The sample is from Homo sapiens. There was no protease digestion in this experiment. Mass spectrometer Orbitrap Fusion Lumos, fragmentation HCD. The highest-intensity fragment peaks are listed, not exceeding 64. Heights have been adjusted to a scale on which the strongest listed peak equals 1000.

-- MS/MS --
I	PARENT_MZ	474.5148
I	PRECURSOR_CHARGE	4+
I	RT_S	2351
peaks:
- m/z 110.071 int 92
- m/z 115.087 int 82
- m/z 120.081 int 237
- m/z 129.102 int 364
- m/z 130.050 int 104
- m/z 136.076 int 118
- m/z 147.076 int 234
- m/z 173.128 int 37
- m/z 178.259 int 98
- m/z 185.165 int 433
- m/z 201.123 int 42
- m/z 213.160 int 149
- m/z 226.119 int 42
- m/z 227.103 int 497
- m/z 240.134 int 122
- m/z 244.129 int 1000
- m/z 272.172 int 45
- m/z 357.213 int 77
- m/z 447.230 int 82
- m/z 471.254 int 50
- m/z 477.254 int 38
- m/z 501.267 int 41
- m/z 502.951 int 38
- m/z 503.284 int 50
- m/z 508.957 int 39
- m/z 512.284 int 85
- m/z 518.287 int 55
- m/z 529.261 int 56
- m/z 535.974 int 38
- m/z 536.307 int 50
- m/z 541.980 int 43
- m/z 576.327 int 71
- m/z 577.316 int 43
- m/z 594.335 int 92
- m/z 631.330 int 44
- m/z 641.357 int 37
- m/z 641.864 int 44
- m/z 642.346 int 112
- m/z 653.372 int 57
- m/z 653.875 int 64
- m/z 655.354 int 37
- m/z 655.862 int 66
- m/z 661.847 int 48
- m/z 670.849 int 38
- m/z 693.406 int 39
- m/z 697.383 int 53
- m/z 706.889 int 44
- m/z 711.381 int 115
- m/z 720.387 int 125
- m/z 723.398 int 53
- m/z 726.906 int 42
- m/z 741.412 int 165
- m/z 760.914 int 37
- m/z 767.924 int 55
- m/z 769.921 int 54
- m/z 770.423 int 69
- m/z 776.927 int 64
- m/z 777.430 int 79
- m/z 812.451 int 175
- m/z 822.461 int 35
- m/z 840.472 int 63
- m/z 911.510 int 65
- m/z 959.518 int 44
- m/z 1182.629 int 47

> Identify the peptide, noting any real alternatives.
1. LVEKGDVAFVKHQTVPQ, 0.99

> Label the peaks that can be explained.
147.076 = y1 +Q | 244.129 = y2 +P | 777.430 = y14(2+) | 213.160 = b2 +LV | 642.346 = b6 | 741.412 = b7 +V | 812.451 = b8 +A | 959.518 = b9 +F | 776.927 = b14(2+) | 518.287 = b14(3+) | 130.050 = y1-NH3 | 226.119 = y2-H2O | 227.103 = y2-NH3 | 723.398 = b7-H2O | 471.254 = b9-H2O(2+) | 653.372 = b12-H2O(2+) | 767.924 = b14-H2O(2+) | 185.165 = a2 | 173.128 = internal TV-CO | 201.123 = internal TV | 357.213 = internal VEK | 110.071 = imm H | 120.081 = imm F | 653.875 = b12-H2O(2+)+i

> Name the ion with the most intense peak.
Ion y2 is the peak at m/z 244.129: the last 2 residues (PQ), charge 1+.

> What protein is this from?
Serotransferrin (TF, P02787), residues 543 to 559.

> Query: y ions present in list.
y1, y2 and y14.

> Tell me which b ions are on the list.
b2, b6, b7, b8, b9 and b14.